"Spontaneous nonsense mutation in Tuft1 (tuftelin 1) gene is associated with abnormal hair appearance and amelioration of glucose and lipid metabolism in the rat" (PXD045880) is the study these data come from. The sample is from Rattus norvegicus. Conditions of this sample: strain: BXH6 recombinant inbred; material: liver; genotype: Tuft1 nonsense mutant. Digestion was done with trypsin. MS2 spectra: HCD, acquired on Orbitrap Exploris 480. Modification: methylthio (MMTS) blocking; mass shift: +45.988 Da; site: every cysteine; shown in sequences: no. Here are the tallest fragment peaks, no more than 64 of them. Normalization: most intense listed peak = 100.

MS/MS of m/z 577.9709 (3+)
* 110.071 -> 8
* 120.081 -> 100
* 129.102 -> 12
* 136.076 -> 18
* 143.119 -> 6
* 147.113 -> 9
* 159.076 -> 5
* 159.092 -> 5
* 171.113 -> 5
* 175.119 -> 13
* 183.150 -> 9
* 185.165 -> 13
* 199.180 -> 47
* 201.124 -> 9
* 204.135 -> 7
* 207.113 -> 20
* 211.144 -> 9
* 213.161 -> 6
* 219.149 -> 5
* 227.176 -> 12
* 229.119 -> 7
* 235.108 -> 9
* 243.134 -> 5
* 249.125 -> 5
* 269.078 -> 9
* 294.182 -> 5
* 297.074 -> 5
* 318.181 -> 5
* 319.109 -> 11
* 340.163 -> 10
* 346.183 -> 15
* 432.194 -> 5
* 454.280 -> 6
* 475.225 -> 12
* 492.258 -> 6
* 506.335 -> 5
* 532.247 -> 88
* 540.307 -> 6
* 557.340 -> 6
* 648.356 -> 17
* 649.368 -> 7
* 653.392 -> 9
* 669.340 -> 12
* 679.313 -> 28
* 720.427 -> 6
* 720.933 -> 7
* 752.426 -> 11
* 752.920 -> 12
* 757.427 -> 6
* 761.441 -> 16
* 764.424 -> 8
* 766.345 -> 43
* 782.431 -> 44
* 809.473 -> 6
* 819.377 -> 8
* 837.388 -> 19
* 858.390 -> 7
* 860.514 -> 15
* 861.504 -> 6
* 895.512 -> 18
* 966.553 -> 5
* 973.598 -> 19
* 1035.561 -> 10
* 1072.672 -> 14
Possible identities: {"LPLTVEEIASFGEGNR": "secure"}
Mods: none
Formula: C76H122N20O26
Calculated monoisotopic mass: 1730.8839 Da
Precursor mass error: +4.0 ppm
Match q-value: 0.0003
Species: Rattus norvegicus
Order not shown by the fragments: L1-P2, L3-E6, G14-N15
Fragment matches:
- 175.119: y(1)
- 346.183: y(3)
- 475.225: y(4)
- 532.247: y(5)
- 679.313: y(6)
- 340.163: y(6)++
- 766.345: y(7)
- 837.388: y(8)
- 211.144: b(2)
- 653.392: b(6)
- 782.431: b(7)
- 895.512: b(8)
- 966.553: b(9)
- 819.377: y(8)-H2O
- 506.335: b(5)-H2O
- 764.424: b(7)-H2O
- 1035.561: b(10)-H2O
- 183.150: a(2)
- 159.076: AS internal
- 201.124: TV internal
- 207.113: SF-CO internal
- 229.119: VE internal
- 235.108: SF internal
- 243.134: EI internal
- 540.307: PLTVE internal
- 120.081: Imm-F